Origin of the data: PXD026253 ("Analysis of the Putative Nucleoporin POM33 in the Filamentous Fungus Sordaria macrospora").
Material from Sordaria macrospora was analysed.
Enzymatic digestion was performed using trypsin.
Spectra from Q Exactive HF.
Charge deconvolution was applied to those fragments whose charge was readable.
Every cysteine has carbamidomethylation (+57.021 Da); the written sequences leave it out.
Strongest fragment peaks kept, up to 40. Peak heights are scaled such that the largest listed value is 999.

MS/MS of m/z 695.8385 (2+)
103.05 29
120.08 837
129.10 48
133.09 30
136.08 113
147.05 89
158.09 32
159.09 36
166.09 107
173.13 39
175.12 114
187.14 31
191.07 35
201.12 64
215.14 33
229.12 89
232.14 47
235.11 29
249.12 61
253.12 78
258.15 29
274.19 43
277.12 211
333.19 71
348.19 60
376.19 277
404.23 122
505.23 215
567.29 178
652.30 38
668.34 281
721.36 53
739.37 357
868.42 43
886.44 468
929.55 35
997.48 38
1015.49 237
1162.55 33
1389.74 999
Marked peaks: 120.08 -> immonium F; 136.08 -> immonium Y; 158.09 -> y1-NH3; 175.12 -> y1; 201.12 -> a2; 229.12 -> b2; 232.14 -> y2; 235.11 -> int. YA; 249.12 -> int. FE-CO; 277.12 -> int. FE; 333.19 -> y3; 348.19 -> a3; 376.19 -> b3; 404.23 -> y4; 505.23 -> b4; 567.29 -> y5; 652.30 -> b5; 668.34 -> y6; 721.36 -> y7-H2O; 739.37 -> y7; 886.44 -> y8; 997.48 -> y9-H2O; 1015.49 -> y9; 1162.55 -> y10
Peptide: [Formyl]-SLFEFATYATGR
Probability: 0.85
Mass error: +4.3 ppm; Source protein: Uncharacterized protein (SMACR_05372, A0A8S8ZPP8); Location: 158-169; Taxon: Sordaria macrospora; Precursor neutral mass: 1389.662 Da; Stretches of unproven order: S1-L2